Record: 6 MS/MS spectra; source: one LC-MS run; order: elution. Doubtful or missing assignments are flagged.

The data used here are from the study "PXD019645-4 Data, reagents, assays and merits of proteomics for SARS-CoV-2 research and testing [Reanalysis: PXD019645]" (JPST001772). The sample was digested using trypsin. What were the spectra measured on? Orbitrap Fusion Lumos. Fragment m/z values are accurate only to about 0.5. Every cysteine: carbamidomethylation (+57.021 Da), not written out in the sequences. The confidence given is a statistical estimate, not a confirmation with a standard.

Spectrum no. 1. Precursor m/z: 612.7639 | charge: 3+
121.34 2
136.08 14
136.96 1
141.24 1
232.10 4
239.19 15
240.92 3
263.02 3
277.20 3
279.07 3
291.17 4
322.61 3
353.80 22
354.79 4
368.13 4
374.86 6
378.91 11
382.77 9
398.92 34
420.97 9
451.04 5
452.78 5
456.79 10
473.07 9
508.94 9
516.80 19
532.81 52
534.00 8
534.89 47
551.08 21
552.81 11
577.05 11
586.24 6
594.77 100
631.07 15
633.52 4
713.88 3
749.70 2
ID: unknown

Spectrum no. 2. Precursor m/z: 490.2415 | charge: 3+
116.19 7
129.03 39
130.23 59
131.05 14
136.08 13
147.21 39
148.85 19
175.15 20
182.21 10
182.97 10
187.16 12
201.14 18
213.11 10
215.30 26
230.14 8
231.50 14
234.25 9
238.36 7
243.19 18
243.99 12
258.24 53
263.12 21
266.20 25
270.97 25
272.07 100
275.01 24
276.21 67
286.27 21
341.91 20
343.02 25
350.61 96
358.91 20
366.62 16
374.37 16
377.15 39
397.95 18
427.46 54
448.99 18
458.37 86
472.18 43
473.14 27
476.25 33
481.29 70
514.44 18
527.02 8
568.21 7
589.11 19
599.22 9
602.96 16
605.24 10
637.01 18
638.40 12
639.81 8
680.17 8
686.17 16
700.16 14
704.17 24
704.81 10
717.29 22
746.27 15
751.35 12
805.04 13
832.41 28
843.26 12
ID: unassigned

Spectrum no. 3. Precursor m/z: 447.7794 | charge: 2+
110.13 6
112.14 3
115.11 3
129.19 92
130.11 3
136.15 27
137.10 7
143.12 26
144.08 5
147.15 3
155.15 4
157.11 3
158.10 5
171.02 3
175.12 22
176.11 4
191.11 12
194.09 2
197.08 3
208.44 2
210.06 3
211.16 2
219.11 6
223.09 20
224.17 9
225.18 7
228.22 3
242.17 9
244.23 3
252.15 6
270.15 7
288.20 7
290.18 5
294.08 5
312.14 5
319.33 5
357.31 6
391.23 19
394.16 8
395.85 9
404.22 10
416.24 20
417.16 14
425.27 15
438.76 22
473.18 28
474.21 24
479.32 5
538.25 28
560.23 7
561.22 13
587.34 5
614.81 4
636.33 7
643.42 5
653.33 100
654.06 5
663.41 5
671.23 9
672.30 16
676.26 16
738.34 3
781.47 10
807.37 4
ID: LKDIIHR (very likely)
Peak identities: 110.13 immonium H, 157.11 y1-H2O, 158.10 y1-NH3, 175.12 y1, 242.17 b2, 312.14 y2, 357.31 b3, 391.23 y6++, 425.27 y3, 438.76 prec-H2O++, 538.25 y4, 636.33 y5-NH3, 653.33 y5, 781.47 y6

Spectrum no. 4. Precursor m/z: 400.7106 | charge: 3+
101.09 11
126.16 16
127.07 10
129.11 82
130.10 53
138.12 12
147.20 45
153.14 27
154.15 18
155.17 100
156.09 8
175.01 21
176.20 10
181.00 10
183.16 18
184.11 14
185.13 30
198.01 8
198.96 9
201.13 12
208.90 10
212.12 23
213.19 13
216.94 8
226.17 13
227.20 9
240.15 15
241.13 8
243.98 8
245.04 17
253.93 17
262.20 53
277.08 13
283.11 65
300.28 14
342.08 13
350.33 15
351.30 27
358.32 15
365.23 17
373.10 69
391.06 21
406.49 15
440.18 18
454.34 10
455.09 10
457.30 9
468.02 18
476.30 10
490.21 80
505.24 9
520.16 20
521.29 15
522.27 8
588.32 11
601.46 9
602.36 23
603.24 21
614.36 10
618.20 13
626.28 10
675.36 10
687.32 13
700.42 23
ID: no reliable match

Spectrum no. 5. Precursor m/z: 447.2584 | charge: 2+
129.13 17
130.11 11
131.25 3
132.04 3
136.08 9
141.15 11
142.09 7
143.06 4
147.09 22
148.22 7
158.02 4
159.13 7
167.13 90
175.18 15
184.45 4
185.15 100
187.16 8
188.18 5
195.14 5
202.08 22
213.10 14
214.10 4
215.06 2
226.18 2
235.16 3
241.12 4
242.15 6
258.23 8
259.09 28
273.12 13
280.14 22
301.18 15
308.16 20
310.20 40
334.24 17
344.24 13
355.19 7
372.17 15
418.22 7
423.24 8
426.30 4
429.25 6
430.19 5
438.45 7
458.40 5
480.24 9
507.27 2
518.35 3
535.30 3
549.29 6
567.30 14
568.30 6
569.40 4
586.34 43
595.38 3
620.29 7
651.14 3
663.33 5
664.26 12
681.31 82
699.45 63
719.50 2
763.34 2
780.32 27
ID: LVNSGIYK (near certain)
Peak identities: 129.13 y1-H2O, 136.08 immonium Y, 147.09 y1, 185.15 a2, 195.14 b2-H2O, 213.10 b2, 310.20 y2, 423.24 y3, 480.24 y4, 549.29 y5-H2O, 567.30 y5, 568.30 y5 isotope, 663.33 y6-H2O, 664.26 y6-NH3, 681.31 y6, 763.34 y7-NH3, 780.32 y7

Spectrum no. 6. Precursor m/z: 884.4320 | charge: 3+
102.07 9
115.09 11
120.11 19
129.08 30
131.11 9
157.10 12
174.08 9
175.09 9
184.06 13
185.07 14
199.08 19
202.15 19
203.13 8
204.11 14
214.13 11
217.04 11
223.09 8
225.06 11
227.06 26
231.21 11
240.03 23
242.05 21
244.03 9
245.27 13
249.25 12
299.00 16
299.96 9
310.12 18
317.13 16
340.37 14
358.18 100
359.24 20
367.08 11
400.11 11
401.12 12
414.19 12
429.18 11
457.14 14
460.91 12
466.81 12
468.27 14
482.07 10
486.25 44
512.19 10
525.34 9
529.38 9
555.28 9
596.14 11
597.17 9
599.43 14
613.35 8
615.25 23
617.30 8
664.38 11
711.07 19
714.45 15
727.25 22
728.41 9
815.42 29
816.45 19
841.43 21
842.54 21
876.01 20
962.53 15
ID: none found